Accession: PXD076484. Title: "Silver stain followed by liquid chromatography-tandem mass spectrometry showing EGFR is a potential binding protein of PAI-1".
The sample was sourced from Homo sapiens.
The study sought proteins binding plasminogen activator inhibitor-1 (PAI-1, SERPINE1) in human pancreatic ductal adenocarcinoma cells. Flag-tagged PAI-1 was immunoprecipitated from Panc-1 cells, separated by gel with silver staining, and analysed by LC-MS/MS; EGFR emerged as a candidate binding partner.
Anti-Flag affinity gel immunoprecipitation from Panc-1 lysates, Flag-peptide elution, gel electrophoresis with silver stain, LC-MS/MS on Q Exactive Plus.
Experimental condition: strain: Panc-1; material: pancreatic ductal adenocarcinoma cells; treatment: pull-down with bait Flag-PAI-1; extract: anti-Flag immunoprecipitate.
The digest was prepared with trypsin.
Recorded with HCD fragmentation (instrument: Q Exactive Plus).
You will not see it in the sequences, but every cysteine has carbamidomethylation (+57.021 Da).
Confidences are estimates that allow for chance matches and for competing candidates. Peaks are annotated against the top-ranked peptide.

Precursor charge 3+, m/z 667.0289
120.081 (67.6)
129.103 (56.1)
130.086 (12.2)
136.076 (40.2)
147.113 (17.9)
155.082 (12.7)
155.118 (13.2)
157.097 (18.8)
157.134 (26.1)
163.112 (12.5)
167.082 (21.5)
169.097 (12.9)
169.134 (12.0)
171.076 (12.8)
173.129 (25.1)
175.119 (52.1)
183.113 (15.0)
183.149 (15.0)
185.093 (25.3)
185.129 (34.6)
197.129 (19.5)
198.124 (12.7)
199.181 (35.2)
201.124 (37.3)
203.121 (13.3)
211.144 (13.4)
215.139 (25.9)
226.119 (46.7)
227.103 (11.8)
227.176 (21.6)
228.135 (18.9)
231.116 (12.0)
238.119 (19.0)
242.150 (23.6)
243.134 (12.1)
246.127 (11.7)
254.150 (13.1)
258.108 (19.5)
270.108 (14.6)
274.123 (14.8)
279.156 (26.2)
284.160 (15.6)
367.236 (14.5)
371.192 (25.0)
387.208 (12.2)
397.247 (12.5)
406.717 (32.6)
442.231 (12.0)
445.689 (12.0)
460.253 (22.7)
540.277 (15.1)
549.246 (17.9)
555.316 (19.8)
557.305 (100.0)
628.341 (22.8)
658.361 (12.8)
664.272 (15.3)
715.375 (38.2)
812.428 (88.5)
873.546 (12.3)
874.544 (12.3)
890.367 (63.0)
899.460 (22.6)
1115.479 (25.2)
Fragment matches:
175.119,y1 +R
460.253,y4 +PTS
557.305,y5 +P
279.156,y5 2+
628.341,y6 +A
715.375,y7 +S
812.428,y8 +P
406.717,y8 2+
899.460,y9 +S
185.129,b2 +LA
555.316,b5 +IQE
540.277,y5-NH3
157.134,a2
371.192,IQE internal
442.231,AIQE internal
Putative IDs:
* LAIQEIMSLTSPSAPPTSR | very likely, 90%
Modified residues: none | Theoretical neutral mass: 1998.0456 Da | Matched intensity: 35% | Bonds covered: 9 of 18 | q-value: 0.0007 | Protein match: Liprin-alpha-1 (PPFIA1, Q13136) | Protein positions: 936-954 | Organism: Homo sapiens | Neutral mass: 1998.065 Da